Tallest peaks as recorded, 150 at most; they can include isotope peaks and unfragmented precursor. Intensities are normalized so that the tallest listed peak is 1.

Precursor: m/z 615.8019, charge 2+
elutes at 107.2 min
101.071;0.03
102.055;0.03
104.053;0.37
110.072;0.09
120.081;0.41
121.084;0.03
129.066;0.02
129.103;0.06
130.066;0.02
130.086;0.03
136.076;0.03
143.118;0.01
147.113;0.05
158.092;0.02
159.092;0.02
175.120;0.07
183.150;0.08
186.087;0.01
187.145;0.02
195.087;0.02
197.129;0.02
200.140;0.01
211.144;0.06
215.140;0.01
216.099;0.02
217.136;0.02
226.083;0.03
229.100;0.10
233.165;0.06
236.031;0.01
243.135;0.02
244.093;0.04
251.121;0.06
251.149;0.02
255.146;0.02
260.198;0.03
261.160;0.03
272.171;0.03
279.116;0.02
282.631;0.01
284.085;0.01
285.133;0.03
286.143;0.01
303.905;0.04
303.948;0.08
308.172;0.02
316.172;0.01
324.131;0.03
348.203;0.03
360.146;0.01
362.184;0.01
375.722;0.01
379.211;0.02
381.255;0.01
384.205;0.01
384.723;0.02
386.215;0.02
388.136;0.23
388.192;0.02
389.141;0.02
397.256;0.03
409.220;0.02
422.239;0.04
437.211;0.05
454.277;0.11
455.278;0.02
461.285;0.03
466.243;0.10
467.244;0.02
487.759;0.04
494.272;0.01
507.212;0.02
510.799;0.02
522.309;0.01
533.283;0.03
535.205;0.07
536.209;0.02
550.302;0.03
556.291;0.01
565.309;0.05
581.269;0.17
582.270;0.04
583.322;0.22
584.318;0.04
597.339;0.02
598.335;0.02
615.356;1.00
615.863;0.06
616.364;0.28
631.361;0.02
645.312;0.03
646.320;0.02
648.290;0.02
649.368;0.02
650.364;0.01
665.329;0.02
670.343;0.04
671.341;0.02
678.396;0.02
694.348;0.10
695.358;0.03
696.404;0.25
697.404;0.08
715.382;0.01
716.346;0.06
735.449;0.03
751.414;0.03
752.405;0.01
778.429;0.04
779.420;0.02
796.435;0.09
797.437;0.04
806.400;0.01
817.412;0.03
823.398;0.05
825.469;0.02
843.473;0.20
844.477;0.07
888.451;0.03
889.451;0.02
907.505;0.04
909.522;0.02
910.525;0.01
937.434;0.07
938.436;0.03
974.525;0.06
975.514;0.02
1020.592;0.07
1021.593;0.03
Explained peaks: y1 +K (147.113), y2 +L (260.198), y3 +H (397.256), y4 +G (454.277), y5 +E (583.322), y6 +L (696.404), y7 +F (843.473), y7++ (422.239), y8++ +M (487.759), b3 +C[Pyro-carbamidomethyl]IM (388.136), b4 +F (535.205), b5 +L (648.290), y1-H2O (129.103), y1-NH3 (130.086), y5-H2O (565.309), y6-H2O (678.396), y7-H2O (825.469), a2 (229.100), a3 (360.146), a4 (507.212), internal-GH (195.087), internal-LE-CO (215.140), internal-FL-CO (233.165), internal-LE (243.135), internal-MF-CO (251.121), internal-HL (251.149), internal-FL (261.160), internal-MF (279.116), internal-GHL (308.172), internal-EGH (324.131), internal-LEGH (437.211), imm(E) (102.055), imm(M) (104.053), imm(H) (110.072), imm(F) (120.081), imm(F) isotope (121.084), b3 isotope (389.141), y4 isotope (455.278), b4 isotope (536.209), y6 isotope (697.404), y7 isotope (844.477)
Possible sequences:
- C[Pyro-carbamidomethyl]IMFLEGHLK (75%)

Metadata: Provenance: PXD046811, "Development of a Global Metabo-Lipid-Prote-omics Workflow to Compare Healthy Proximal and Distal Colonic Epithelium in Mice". Taxon: Mus musculus. Experimental condition: genotype: wild type; health: healthy. Cleavage enzyme: trypsin. Instrument: Q Exactive HF-X, HCD.